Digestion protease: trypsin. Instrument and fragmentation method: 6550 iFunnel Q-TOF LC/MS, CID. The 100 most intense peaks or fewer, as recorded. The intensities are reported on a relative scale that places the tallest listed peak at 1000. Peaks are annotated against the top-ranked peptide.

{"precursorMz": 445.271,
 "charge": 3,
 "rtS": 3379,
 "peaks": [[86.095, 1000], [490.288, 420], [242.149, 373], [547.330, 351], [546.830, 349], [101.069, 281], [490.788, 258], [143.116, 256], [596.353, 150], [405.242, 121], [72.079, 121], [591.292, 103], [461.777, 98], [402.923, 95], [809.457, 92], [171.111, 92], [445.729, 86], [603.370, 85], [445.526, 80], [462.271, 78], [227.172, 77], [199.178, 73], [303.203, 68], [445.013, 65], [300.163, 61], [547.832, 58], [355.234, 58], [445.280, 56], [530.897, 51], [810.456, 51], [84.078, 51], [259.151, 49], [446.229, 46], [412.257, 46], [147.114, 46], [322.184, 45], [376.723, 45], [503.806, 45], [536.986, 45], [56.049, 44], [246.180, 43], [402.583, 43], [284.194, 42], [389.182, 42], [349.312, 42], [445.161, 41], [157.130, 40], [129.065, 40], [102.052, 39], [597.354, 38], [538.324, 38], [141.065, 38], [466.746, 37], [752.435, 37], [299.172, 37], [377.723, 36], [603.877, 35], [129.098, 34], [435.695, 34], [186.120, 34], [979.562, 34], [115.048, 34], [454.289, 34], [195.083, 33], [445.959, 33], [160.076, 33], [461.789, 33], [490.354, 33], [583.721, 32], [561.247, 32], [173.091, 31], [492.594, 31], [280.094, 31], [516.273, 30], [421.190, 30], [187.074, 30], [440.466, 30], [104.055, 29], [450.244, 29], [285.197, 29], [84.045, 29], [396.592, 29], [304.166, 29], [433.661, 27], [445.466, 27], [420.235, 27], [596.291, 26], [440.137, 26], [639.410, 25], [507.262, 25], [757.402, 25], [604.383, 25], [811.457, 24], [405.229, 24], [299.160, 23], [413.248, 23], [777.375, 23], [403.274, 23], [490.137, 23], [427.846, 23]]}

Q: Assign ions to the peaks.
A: 147.114 [y1 +K] | 246.180 [y2 +V] | 303.203 [y3 +G] | 596.353 [y6 +GHV] | 752.435 [y8 +GV] | 376.723 [y8^2] | 809.457 [y9 +G] | 405.229 [y9^2] | 461.777 [y10^2 +L] | 979.562 [y11 +G] | 490.288 [y11^2] | 546.830 [y12^2 +L] | 603.370 [y13^2 +I] | 402.583 [y13^3] | 129.065 [b2 +GA] | 242.149 [b3 +I] | 355.234 [b4 +L] | 412.257 [b5 +G] | 538.324 [y12-NH3^2] | 101.069 [a2] | 143.116 [int. LG-CO] | 171.111 [int. LG] | 199.178 [int. IL-CO] | 227.172 [int. IL] | 284.194 [int. ILG] | 72.079 [immonium V] | 86.095 [immonium L/I] | 490.788 [y11^2 M+1] | 547.330 [y12^2 M+1] | 547.832 [y12^2 M+2] | 597.354 [y6 M+1] | 603.877 [y13^2 M+1] | 604.383 [y13^2 M+2] | 810.456 [y9 M+1] | 811.457 [y9 M+2]

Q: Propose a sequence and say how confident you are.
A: GAILGLGGVGHVGVK (0.99)